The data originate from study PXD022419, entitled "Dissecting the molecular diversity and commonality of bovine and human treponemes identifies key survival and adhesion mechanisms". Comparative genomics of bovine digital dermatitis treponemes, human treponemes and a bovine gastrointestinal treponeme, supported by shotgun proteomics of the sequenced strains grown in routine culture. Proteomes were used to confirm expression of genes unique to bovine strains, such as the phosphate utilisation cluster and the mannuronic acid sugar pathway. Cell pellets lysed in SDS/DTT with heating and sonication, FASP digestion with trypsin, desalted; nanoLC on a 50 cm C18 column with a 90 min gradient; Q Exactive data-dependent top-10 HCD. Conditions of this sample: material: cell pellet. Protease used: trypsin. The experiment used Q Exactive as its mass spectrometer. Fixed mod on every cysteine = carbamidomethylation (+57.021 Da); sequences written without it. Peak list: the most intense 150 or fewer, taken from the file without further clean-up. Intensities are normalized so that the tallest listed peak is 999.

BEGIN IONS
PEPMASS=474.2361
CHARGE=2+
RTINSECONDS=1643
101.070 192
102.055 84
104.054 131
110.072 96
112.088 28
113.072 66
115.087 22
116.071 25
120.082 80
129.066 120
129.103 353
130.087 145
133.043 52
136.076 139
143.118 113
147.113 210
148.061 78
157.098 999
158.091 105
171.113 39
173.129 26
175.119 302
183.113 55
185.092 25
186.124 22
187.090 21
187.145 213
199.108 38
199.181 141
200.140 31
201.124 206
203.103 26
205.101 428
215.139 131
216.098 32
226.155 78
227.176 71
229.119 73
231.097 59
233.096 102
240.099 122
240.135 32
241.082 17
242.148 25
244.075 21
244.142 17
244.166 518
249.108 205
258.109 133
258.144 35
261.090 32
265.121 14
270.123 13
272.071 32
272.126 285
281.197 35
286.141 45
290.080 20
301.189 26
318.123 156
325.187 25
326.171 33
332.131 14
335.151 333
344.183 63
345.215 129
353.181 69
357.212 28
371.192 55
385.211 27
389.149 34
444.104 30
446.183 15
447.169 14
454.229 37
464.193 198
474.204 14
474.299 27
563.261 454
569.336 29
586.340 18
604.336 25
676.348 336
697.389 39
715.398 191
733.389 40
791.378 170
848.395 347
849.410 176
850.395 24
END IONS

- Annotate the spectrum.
  102.055 → imm E
112.088 → imm R-NH3
129.103 → a2
133.043 → imm C(cam)
157.098 → b2
158.091 → y1-NH3
175.119 → y1
201.124 → internal-DI-CO
229.119 → internal-DI
272.071 → internal-EC-H2O
272.126 → b3
286.141 → internal-GDI
290.080 → internal-EC
318.123 → y2-NH3
335.151 → y2
357.212 → a4
385.211 → b4
389.149 → internal-VEC
446.183 → y3-H2O
447.169 → y3-NH3
464.193 → y3
563.261 → y4
676.348 → y5
791.378 → y6
848.395 → y7

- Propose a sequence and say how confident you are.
  VGDIVECR, 99%

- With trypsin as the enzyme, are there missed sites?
  Count: 0.

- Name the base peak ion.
  Peak at m/z 157.098, assigned b2: the first 2 residues (VG), charge 1+.

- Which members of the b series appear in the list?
  b2, b3 and b4.

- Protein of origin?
  Competence protein ComEA helix-hairpin-helix repeat region (HMPREF9195_00859, A0AA87NN62, Treponema medium), residues 691 to 698.